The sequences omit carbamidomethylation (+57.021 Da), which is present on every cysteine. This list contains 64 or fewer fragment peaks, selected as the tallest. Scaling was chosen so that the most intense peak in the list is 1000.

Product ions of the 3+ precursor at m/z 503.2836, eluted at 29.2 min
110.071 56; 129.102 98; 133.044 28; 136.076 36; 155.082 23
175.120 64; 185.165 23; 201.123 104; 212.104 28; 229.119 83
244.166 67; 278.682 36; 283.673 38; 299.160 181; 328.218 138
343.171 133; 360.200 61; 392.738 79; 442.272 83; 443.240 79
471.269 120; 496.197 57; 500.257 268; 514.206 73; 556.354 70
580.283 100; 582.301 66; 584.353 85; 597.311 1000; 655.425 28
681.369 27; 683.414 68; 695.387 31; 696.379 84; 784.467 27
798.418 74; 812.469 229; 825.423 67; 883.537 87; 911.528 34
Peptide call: RADKIVEVPGGPNR
Match confidence: high, 99%
Modifications: none
Calculated mass: 1506.8267 Da
Precursor mass error: +1.5 ppm
Intensity explained: 73%
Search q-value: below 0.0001
Neutral mass: 1506.829 Da
Explained peaks: 597.311 -> y(6), 500.257 -> y(5), 812.469 -> b(7), 299.160 -> y(6)²⁺, 343.171 -> b(3), 471.269 -> b(4), 201.123 -> int. VE-CO, 580.283 -> y(6)-NH3, 883.537 -> a(8), 584.353 -> b(5), 696.379 -> y(7), 229.119 -> int. VE, 443.240 -> y(4), 683.414 -> b(6), 825.423 -> y(8), 175.120 -> y(1), 283.673 -> b(5)-H2O²⁺, 911.528 -> b(8), 212.104 -> int. PN, 655.425 -> a(6), 784.467 -> a(7), 155.082 -> int. PG

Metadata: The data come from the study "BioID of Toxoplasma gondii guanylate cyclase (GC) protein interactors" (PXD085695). The sample was obtained from Toxoplasma gondii RH. Experimental condition: strain: RH; material: tachyzoites (purified from human foreskin fibroblasts); treatment: biotin 160 µM; time: 18 h; medium: D10 medium on human foreskin fibroblasts; extract: streptavidin pull-down of biotinylated proteins, on-bead trypsin digest. Protease for the digest: trypsin. The mass spectrometer used for acquisition was Q Exactive.